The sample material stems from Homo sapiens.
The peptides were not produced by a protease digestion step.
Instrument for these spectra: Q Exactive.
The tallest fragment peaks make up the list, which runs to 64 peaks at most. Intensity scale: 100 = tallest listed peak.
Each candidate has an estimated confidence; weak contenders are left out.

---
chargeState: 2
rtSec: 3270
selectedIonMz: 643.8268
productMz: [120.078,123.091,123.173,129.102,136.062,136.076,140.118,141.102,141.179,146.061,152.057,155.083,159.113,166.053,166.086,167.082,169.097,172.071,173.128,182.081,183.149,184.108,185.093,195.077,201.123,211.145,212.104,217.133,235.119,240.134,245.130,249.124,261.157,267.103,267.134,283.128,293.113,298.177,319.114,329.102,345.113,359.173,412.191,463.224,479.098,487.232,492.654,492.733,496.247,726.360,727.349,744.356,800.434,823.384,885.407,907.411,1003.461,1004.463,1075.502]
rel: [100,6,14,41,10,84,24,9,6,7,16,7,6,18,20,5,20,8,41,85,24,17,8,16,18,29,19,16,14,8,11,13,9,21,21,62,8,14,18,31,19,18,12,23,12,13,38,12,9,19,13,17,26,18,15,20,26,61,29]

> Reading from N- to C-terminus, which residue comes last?
Y (tyrosine).

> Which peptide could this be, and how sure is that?
NPFQKEIFTY
Confidence in the match: 99%

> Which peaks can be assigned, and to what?
136.076 immonium Y | 182.081 y1 | 184.108 a2 | 195.077 b2-17 | 212.104 b2 | 283.128 y2 | 359.173 b3 | 412.191 y3-18 | 487.232 b4 | 726.360 b6-18 | 727.349 b6-17

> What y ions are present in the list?
y1 and y2.